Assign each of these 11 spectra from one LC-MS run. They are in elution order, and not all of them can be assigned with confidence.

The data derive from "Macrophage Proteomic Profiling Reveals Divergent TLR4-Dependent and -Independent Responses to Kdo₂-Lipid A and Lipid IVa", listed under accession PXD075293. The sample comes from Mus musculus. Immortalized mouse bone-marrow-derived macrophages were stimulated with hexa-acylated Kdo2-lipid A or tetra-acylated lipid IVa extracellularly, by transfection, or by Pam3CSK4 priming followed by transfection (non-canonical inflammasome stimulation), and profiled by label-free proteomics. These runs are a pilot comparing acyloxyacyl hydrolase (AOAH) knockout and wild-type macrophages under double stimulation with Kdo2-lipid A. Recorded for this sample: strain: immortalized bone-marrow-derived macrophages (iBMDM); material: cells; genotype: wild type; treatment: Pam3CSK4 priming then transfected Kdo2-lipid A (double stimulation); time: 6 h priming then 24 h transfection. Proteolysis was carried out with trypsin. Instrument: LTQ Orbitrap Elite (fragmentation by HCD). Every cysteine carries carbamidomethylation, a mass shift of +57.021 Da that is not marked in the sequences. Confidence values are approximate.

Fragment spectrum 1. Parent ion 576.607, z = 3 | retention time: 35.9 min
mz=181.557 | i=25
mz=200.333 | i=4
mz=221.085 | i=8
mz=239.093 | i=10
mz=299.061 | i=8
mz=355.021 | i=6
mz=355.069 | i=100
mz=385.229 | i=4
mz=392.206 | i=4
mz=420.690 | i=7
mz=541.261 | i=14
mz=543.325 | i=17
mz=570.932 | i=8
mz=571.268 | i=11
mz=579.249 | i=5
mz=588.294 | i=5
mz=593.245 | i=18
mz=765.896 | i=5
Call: RGTLCHDCGQPITGR [low]
Observed mass: 1726.799 Da
Fragment assignments: 420.69: b7++, 543.33: y5, 570.93: prec-NH3+++, 571.27: b5-NH3, 588.29: b5, 593.25: b10++

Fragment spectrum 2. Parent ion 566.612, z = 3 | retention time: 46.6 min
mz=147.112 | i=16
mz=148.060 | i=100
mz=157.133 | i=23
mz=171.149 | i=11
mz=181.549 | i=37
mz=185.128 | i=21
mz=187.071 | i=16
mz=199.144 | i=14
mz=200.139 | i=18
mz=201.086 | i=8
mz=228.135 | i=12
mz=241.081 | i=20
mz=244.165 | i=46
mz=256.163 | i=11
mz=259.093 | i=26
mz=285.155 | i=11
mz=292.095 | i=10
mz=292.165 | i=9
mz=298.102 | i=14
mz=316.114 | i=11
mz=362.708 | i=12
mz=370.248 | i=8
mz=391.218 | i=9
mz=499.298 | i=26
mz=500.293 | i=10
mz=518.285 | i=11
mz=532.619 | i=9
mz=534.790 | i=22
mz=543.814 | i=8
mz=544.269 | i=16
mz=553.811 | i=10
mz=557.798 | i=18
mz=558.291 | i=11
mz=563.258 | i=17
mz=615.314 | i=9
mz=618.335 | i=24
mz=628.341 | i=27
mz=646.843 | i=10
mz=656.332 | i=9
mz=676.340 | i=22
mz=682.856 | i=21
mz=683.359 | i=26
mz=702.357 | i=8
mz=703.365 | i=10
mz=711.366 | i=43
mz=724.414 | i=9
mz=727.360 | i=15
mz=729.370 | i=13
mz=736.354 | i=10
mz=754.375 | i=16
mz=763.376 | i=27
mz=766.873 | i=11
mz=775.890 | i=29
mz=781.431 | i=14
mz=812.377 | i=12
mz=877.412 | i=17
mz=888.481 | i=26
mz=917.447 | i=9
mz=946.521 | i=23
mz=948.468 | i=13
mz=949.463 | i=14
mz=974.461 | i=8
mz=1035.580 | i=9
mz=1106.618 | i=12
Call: VVVHKETELAEEGEE [high]
Modifications: none; Theoretical neutral mass: 1696.8156 Da; Cleavages seen: 7 of 14; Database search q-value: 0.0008; Protein's organism: Mus musculus; Observed mass: 1696.814 Da; Order not shown by the fragments: V3-L9
Fragment assignments: 148.06: y1, 171.15: a2, 199.14: b2, 259.09: y2-H2O, 316.11: y3-H2O, 553.81: b10++, 618.34: b11++, 682.86: b12++, 683.36: b12++ isotope, 702.36: b13-H2O++, 711.37: b13++, 766.87: b14-H2O++, 775.89: b14++, 1035.58: b9, 1106.62: b10
Probably mixed in: APSRQDVYGPQPQVR, charge 3, m/z 566.63; its peaks: 499.30: y4, 724.41: y6, 781.43: y7, 917.45: b8, 974.46: b9

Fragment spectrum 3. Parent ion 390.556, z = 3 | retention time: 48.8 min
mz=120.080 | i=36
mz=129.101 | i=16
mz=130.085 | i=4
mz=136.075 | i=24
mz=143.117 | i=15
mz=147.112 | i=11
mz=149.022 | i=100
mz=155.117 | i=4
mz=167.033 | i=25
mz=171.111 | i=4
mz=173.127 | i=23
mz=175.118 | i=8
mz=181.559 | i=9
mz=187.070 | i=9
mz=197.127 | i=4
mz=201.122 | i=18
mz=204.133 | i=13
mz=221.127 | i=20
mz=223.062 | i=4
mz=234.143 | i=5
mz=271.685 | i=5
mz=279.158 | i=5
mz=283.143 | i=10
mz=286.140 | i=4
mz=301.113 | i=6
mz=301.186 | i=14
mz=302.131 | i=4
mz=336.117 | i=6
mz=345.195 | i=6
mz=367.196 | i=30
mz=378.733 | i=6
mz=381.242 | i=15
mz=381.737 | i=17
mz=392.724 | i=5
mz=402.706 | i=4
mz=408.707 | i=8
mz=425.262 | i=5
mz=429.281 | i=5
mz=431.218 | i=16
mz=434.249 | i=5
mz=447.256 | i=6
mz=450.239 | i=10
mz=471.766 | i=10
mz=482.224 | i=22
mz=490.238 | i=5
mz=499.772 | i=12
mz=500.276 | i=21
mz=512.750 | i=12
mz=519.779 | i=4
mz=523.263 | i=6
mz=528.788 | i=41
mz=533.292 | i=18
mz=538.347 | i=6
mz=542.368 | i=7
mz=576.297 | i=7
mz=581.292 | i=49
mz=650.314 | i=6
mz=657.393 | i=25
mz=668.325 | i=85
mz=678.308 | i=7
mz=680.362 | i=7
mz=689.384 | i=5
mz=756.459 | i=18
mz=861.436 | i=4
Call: LGGGEVDLKGPK [high]
Modifications: none; Theoretical neutral mass: 1168.6452 Da; Cleavages seen: 9 of 11; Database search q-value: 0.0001; Protein's organism: Mus musculus; Observed mass: 1168.646 Da; Order not shown by the fragments: G4-E5, G10-P11
Fragment assignments: 129.10: y1-H2O, 130.09: y1-NH3, 143.12: a2, 147.11: y1, 171.11: b2, 271.69: y5++, 286.14: GEV internal, 301.11: GGGE internal, 301.19: y3, 378.73: y7++, 429.28: y4, 434.25: y8-H2O++, 471.77: y9++, 500.28: y10++, 519.78: y11-H2O++, 528.79: y11++, 542.37: y5, 657.39: y6, 756.46: y7

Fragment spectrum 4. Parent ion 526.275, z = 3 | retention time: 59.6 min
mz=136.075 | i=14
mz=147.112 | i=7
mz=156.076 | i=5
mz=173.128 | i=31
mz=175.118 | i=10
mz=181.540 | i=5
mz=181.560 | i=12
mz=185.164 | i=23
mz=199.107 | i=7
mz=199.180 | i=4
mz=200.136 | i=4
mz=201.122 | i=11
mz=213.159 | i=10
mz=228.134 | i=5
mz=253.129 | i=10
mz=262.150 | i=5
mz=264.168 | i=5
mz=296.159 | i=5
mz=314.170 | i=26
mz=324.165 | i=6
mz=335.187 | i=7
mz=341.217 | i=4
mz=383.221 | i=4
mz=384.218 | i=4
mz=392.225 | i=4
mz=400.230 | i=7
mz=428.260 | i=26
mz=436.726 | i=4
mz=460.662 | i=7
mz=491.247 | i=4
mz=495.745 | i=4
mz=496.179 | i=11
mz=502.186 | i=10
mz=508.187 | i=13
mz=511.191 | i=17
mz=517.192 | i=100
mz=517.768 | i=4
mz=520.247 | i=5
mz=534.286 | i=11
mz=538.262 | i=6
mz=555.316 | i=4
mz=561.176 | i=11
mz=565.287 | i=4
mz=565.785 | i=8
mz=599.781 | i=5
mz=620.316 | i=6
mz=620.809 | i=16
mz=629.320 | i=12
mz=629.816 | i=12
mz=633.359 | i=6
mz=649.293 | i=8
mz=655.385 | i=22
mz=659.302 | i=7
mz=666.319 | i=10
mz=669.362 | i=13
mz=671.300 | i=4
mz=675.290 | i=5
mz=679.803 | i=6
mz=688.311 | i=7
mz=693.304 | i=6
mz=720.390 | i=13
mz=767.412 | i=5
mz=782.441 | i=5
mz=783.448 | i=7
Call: KNAQLNIEQDVAPH [fairly high]
Modifications: none; Theoretical neutral mass: 1575.8005 Da; Cleavages seen: 8 of 13; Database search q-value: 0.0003; Protein's organism: Mus musculus; Observed mass: 1575.803 Da; Order not shown by the fragments: K1-L5, D10-V11
Fragment assignments: 156.08: y1, 253.13: y2, 324.17: y3, 335.19: b6++, 520.25: y5-H2O, 538.26: y5, 555.32: b5, 649.29: y6-NH3, 666.32: y6, 669.36: b6, 782.44: b7

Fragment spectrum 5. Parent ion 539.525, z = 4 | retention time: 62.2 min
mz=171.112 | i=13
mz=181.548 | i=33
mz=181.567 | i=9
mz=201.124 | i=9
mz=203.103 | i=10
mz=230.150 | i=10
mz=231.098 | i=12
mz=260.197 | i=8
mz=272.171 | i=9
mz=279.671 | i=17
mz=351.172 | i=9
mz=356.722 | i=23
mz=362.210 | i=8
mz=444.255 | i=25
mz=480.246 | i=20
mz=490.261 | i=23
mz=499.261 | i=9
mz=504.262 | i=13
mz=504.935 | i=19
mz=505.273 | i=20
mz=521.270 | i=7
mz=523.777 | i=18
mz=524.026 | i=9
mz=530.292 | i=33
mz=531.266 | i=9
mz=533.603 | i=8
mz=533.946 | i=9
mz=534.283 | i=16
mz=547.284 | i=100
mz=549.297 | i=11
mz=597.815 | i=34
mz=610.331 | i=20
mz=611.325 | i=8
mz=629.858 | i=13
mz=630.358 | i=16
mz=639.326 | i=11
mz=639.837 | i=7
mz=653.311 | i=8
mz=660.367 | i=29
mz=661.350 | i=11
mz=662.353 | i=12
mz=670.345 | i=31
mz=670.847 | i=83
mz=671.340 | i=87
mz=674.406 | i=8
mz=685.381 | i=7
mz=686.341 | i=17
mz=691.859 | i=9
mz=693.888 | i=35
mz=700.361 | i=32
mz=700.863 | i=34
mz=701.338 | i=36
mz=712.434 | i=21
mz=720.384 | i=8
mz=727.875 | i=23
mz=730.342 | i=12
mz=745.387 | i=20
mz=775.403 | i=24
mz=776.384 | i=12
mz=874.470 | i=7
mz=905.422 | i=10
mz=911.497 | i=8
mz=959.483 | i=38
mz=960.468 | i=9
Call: RLSSPCIM[Oxidation]VVNHDASSIPR [fairly high]
Modifications: oxidation on M8; Theoretical neutral mass: 2154.0674 Da; Cleavages seen: 7 of 18; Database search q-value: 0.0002; Protein's organism: Mus musculus; Observed mass: 2154.071 Da; Order not shown by the fragments: R1-S4, P5-C6, V9-H12, A14-I17, P18-R19
Fragment assignments: 272.17: y2, 351.17: b6++, 444.26: b4, 597.82: y11++, 630.36: y6, 671.34: y12++, 701.34: b6, 727.88: y13++, 745.39: y7

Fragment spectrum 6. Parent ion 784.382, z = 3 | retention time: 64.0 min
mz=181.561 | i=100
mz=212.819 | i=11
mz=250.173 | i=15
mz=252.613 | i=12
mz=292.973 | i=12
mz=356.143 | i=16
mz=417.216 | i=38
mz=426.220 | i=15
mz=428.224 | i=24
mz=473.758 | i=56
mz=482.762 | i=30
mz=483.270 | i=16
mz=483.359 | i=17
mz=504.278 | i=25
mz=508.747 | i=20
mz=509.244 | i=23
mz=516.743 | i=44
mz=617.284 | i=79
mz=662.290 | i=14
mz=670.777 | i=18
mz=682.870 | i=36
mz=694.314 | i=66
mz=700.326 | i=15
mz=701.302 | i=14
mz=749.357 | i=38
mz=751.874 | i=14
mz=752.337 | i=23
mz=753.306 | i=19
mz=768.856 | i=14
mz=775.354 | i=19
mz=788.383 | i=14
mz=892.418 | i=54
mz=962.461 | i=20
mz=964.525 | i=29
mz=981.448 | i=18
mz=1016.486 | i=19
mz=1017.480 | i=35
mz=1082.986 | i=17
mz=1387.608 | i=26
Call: RVGDPPQTLPEEPM[Oxidation]EVQGAER [fairly high]
Modifications: oxidation on M14; Theoretical neutral mass: 2350.1223 Da; Cleavages seen: 5 of 20; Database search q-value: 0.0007; Protein's organism: Mus musculus; Observed mass: 2350.124 Da; Order not shown by the fragments: R1-D4, P5-T8, P10-E12, P13-M14, E15-R21
Fragment assignments: 356.14: PEE internal, 417.22: b8-H2O++, 426.22: b8++, 428.22: b4, 473.76: b9-H2O++, 482.76: b9++, 516.74: y9++, 694.31: y12++, 788.38: y7, 962.46: y17++, 964.53: b9, 1387.61: y12

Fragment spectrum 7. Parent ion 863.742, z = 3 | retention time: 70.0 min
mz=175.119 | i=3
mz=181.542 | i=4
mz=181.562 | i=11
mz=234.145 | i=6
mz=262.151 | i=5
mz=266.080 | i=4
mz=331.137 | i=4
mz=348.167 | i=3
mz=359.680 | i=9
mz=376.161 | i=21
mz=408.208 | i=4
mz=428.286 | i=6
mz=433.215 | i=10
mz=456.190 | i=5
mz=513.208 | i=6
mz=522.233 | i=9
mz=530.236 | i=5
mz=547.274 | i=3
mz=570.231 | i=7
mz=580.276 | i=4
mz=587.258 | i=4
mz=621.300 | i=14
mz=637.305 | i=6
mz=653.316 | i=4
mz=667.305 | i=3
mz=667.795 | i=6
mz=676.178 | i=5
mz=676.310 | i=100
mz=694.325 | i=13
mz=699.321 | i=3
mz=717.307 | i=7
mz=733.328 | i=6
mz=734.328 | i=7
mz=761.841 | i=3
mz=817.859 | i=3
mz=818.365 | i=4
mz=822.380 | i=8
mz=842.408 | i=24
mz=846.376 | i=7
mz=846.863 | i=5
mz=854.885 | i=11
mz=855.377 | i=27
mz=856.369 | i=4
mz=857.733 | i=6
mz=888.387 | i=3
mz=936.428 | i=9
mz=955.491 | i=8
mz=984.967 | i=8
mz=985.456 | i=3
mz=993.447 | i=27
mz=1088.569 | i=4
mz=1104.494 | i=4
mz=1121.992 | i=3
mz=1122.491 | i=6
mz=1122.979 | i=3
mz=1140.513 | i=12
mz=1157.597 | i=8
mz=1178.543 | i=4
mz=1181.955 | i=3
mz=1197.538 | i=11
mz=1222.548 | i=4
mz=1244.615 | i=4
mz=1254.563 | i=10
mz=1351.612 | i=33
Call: RSYDVPPPPM[Oxidation]EPDHPFYSNISK [fairly high]
Modifications: oxidation on M10; Theoretical neutral mass: 2588.2006 Da; Cleavages seen: 7 of 21; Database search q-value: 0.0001; Protein's organism: Mus musculus; Observed mass: 2588.204 Da; Order not shown by the fragments: R1-D4, P8-H14, P15-N19, S21-K22
Fragment assignments: 234.15: y2, 359.68: b6++, 408.21: b7++, 522.23: b4, 621.30: b5, 817.86: b14++, 818.37: b14++ isotope, 842.41: prec-CH4SO+++, 857.73: prec-H2O+++, 936.43: y16++, 955.49: y8, 984.97: y17++, 1121.99: b19++, 1122.49: b19++ isotope, 1178.54: b20++
Probably mixed in: FGGNPGGFGNQGGFGNSR, charge 2, m/z 863.89; its peaks: 175.12: y1, 262.15: y2, 376.16: b4, 433.22: y4, 530.24: b6, 587.26: b7, 637.31: y6, 694.33: y7, 734.33: b8, 993.45: y10, 1140.51: y11, 1197.54: y12, 1254.56: y13, 1351.61: y14

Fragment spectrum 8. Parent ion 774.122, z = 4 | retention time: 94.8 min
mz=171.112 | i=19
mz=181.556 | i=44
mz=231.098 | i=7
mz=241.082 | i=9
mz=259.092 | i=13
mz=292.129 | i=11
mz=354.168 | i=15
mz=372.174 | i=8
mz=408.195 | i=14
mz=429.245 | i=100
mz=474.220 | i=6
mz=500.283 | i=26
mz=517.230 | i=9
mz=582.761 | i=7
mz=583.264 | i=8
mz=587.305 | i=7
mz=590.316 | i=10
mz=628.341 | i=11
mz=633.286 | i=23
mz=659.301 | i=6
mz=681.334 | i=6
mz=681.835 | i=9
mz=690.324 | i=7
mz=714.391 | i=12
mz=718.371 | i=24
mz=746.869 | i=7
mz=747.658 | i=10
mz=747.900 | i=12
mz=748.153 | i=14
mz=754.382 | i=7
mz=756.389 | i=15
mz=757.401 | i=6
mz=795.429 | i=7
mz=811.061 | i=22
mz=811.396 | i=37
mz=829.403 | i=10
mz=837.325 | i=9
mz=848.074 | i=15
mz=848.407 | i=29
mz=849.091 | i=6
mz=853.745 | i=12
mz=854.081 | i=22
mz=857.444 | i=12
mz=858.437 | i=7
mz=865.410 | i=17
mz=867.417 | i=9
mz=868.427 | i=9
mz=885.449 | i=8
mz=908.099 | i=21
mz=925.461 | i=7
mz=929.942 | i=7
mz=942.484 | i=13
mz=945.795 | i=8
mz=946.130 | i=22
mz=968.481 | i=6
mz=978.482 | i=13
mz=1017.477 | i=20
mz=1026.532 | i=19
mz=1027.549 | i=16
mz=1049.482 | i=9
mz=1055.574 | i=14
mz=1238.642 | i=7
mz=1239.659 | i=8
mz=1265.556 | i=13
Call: EELYQGDAFHQADTHIFIIM[Oxidation]GASGDLAK [fairly high]
Modifications: oxidation on M20; Theoretical neutral mass: 3092.4550 Da; Cleavages seen: 9 of 27; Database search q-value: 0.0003; Protein's organism: Mus musculus; Observed mass: 3092.459 Da; Order not shown by the fragments: G6-I16, F17-I18, G21-A22, S23-K28
Fragment assignments: 231.10: a2, 241.08: b2-H2O, 259.09: b2, 354.17: b3-H2O, 372.17: b3, 517.23: b4-H2O, 590.32: y6, 718.37: y8, 811.06: y23+++, 811.40: y23+++ isotope, 853.75: y24+++, 854.08: y24+++ isotope, 865.41: y9, 908.10: y25+++, 945.80: y26+++, 946.13: y26+++ isotope, 978.48: y10, 1049.48: b18-H2O++, 1238.64: y12

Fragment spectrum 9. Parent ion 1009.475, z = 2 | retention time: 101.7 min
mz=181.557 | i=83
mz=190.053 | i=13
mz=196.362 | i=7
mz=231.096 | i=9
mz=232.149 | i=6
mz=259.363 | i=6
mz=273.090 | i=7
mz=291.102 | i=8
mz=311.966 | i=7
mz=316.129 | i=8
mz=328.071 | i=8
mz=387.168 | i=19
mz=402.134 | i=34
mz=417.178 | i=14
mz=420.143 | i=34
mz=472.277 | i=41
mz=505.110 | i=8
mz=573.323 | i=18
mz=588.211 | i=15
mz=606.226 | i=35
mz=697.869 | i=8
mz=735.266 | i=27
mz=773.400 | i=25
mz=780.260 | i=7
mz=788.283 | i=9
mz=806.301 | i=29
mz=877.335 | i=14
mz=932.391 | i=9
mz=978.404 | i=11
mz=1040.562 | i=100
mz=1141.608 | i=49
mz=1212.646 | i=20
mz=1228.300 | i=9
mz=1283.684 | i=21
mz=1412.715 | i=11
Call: [Acetyl]-M[Oxidation]TEWEAATPAVAETPDIK [high]
Modifications: acetylation on the N-terminus and oxidation on M1; Theoretical neutral mass: 2016.9350 Da; Cleavages seen: 11 of 17; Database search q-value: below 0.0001; Protein's organism: Mus musculus; Observed mass: 2016.935 Da; Order not shown by the fragments: P9-V11, A12-E13, P15-K18
Fragment assignments: 190.05: b1, 231.10: TE internal, 273.09: b2-H2O, 291.10: b2, 316.13: EW internal, 387.17: WEA internal, 402.13: b3-H2O, 417.18: TEW internal, 420.14: b3, 472.28: y4, 573.32: y5, 588.21: b4-H2O, 606.23: b4, 697.87: y14-H2O++, 735.27: b5, 773.40: y7, 788.28: b6-H2O, 806.30: b6, 877.34: b7, 1040.56: y10, 1141.61: y11, 1212.65: y12, 1283.68: y13, 1412.72: y14

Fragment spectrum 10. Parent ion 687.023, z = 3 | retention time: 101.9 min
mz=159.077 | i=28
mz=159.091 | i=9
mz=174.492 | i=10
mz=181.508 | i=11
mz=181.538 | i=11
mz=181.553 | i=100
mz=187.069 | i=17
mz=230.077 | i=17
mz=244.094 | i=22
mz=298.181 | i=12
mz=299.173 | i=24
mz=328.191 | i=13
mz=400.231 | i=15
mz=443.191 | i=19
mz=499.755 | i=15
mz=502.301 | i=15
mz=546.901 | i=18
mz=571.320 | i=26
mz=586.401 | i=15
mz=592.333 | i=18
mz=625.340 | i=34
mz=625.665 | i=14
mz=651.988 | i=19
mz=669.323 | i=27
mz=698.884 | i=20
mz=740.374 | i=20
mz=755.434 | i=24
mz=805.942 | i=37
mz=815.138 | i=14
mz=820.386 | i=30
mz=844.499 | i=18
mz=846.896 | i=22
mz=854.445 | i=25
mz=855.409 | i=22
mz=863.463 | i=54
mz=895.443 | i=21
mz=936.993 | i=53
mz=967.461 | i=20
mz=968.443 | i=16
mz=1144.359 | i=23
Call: DAFDTLFDHAPDKLNLVK [fairly high]
Modifications: none; Theoretical neutral mass: 2058.0422 Da; Cleavages seen: 7 of 17; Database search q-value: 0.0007; Protein's organism: Mus musculus; Observed mass: 2058.047 Da; Order not shown by the fragments: D1-A2, D8-K13, L14-K18
Fragment assignments: 159.08: a2, 187.07: b2, 586.40: y5, 625.34: y11++, 698.88: y12++, 755.43: y13++, 805.94: y14++, 854.45: y15-H2O++, 863.46: y15++, 936.99: y16++

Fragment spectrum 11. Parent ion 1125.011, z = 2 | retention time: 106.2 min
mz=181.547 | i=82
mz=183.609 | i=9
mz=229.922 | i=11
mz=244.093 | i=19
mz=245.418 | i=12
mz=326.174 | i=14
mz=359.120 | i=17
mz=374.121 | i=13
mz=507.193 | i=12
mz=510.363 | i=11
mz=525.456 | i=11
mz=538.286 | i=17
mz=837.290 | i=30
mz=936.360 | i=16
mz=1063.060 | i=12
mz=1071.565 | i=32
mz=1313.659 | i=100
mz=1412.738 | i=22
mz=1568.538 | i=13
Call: NEDEEGYVPTSYVEVYLDK [fairly high]
Modifications: none; Theoretical neutral mass: 2248.0059 Da; Cleavages seen: 5 of 18; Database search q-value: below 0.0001; Protein's organism: Mus musculus; Observed mass: 2248.007 Da; Order not shown by the fragments: N1-E2, E4-Y7, P9-V15, Y16-K19
Fragment assignments: 244.09: b2, 359.12: b3, 374.12: EDE internal, 538.29: y4, 837.29: b7, 936.36: b8, 1313.66: y11, 1412.74: y12